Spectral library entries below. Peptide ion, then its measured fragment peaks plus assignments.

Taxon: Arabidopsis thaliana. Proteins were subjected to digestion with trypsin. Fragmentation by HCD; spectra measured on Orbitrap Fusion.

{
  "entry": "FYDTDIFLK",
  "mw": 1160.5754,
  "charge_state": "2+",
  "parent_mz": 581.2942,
  "x": [84.081, 86.096, 91.643, 94.406, 95.101, 101.895, 102.499, 103.054, 104.339, 120.071, 120.080, 126.093, 129.102, 130.086, 136.075, 144.486, 147.076, 147.112, 152.932, 181.632, 217.080, 260.196, 261.158, 283.144, 311.139, 314.100, 330.164, 332.108, 376.188, 407.266, 417.199, 426.165, 445.194, 474.205, 477.235, 495.172, 520.349, 592.261, 635.376, 705.346, 736.425, 755.333, 833.435, 851.452, 898.265, 996.521, 1014.513],
  "h": [21, 65, 13, 14, 14, 15, 16, 19, 14, 25, 1000, 19, 56, 31, 689, 18, 29, 118, 20, 151, 40, 95, 61, 790, 70, 45, 54, 133, 32, 264, 101, 42, 144, 31, 40, 49, 145, 177, 66, 40, 165, 40, 70, 756, 30, 29, 244],
  "ann": ["immonium K-NH3", "immonium L/I", "", "", "", "", "", "", "", "", "immonium F", "", "y1-H2O+", "y1-NH3+", "immonium Y", "", "", "y1+", "", "", "DT internal", "y2+", "IF internal", "a2+", "b2+", "DTD-H2O internal", "TDI internal", "DTD internal", "DIF internal", "y3+", "", "b3+", "DTDI internal", "", "TDIF internal", "YDTD internal", "y4+", "", "y5+", "", "y6+", "", "y7-H2O+", "y7+", "", "", "y8+"]
}
ID confidence: firm, 99%

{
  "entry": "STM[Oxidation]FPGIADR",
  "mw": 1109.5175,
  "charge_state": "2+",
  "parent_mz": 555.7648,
  "x": [86.097, 116.072, 129.103, 170.831, 175.120, 181.634, 267.122, 314.679, 318.115, 336.125, 358.252, 361.187, 531.297, 569.074, 628.351, 727.925, 775.422, 858.457, 922.459],
  "h": [71, 60, 112, 65, 107, 139, 142, 95, 72, 105, 54, 80, 121, 57, 1000, 53, 377, 56, 104],
  "ann": ["immonium L/I", "", "", "", "y1+", "", "", "y6++", "b3-H2O+", "b3+", "", "y3+", "y5+", "", "y6+", "", "y7+", "y8-CH4SO+", "y8+"]
}
ID confidence: firm, 99%

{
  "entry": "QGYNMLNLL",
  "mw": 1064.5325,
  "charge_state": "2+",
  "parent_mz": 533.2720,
  "x": [86.088, 86.091, 86.097, 87.056, 101.071, 104.054, 132.103, 136.077, 140.081, 155.118, 169.061, 175.119, 181.618, 181.638, 183.114, 186.088, 193.098, 199.183, 200.141, 213.088, 217.138, 218.097, 228.135, 238.083, 245.187, 246.092, 255.146, 261.125, 272.173, 278.115, 296.198, 304.130, 324.193, 332.126, 335.136, 341.219, 342.204, 349.152, 354.160, 359.175, 359.223, 390.177, 401.146, 409.155, 409.281, 418.173, 435.201, 436.239, 445.183, 446.168, 447.158, 458.723, 463.194, 466.175, 472.255, 473.220, 477.214, 484.182, 501.210, 515.188, 515.269, 516.264, 518.235, 531.255, 543.184, 548.227, 549.212, 551.265, 559.191, 560.181, 562.232, 566.238, 576.222, 577.206, 579.253, 586.300, 594.232, 597.267, 645.270, 646.225, 662.294, 673.267, 674.222, 676.267, 679.324, 689.302, 690.288, 691.254, 707.313, 742.278, 759.312, 776.333, 786.317, 787.302, 793.353, 803.342, 804.328, 821.356, 916.422, 917.411],
  "h": [25, 32, 1000, 96, 16, 57, 199, 80, 10, 11, 12, 16, 16, 23, 48, 15, 13, 12, 136, 19, 17, 13, 141, 26, 129, 29, 69, 15, 30, 36, 61, 23, 17, 17, 43, 18, 25, 27, 13, 52, 11, 15, 32, 13, 26, 41, 11, 10, 41, 147, 11, 19, 136, 35, 13, 12, 14, 31, 39, 19, 11, 23, 50, 16, 16, 15, 18, 12, 10, 38, 19, 20, 89, 317, 24, 11, 208, 10, 38, 19, 30, 27, 18, 11, 12, 30, 47, 17, 69, 14, 28, 22, 22, 54, 13, 73, 121, 93, 14, 34],
  "ann": ["", "", "immonium L/I", "immonium N", "a1+", "immonium M", "y1+", "immonium Y", "", "", "b2-NH3+", "", "", "", "", "b2+", "", "", "LN-CO internal", "", "", "NM-CO internal", "LN internal", "", "y2+", "NM internal", "", "", "", "YN internal", "", "", "", "b3-NH3+", "GYN internal", "y3-H2O+", "y3-NH3+", "b3+", "", "NML internal", "y3+", "", "", "YNM internal", "", "", "a4+", "", "b4-H2O+", "b4-NH3+", "", "", "b4+", "GYNM internal", "MLNL internal", "NMLN internal", "", "", "", "", "", "", "", "", "", "", "", "", "", "", "", "a5+", "b5-H2O+", "b5-NH3+", "", "", "b5+", "", "", "", "", "", "", "", "a6+", "b6-H2O+", "b6-NH3+", "", "b6+", "", "", "", "", "", "", "b7-H2O+", "b7-NH3+", "b7+", "b8-H2O+", "b8-NH3+"]
}
ID confidence: firm, 99%